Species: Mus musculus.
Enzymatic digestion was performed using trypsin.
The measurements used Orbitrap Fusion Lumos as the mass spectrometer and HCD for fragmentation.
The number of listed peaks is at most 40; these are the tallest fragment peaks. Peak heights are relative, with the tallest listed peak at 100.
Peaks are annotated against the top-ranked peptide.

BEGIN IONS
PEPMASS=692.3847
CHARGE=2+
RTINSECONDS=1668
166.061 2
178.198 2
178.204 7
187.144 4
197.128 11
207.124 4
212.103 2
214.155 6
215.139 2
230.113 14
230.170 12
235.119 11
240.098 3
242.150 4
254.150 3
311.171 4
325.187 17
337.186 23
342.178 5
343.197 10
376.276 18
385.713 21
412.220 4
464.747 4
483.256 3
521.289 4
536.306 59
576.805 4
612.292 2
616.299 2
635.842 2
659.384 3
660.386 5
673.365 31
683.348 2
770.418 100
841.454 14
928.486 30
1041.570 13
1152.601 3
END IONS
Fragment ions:
| m/z | ion |
|---|---|
| 376.28 | y1 +K(tmt) |
| 536.31 | y2 +C(cam) |
| 673.37 | y3 +H |
| 770.42 | y4 +P |
| 841.45 | y5 +A |
| 928.49 | y6 +S |
| 464.75 | y6++ |
| 1041.57 | y7 +L |
| 521.29 | y7++ |
| 635.84 | y9++ +TQ |
| 215.14 | b2 +IT |
| 343.20 | b3 +Q |
| 1152.60 | y8-NH3 |
| 576.81 | y8-NH3++ |
| 197.13 | b2-H2O |
| 325.19 | b3-H2O |
| 187.14 | a2 |
| 207.12 | internal PH-CO |
| 212.10 | internal TQ-H2O |
| 214.16 | internal QL-CO |
| 230.11 | internal TQ |
| 235.12 | internal PH |
| 242.15 | internal QL |
| 230.17 | cleaved tag |
Sequences that fit:
- ITQLSAPHC(cam)K(tmt): very strong, 99%
Elemental formula: C57[13C]4H103N16[15N]O17S | Error: +0.4 ppm | Share of listed intensity explained: 80% | Protein: 2-aminomuconic semialdehyde dehydrogenase (Aldh8a1, Q8BH00) | Location: 239-248 | Protein's organism: Mus musculus